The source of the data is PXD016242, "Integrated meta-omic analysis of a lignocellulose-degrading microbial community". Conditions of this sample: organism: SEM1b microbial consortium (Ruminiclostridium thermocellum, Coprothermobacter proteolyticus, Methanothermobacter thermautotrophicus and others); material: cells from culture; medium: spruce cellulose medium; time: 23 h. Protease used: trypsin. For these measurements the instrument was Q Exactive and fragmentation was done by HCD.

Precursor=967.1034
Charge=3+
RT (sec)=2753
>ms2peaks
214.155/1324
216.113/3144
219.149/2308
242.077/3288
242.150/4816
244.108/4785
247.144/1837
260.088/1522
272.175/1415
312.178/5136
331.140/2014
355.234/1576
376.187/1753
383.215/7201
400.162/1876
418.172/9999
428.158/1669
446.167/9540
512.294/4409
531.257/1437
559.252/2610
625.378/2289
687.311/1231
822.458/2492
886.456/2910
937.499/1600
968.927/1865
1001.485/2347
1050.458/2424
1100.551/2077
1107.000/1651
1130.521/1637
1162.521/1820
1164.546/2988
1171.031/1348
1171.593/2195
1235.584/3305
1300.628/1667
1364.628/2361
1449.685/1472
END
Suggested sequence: unidentified
Measured neutral mass: 2898.288 Da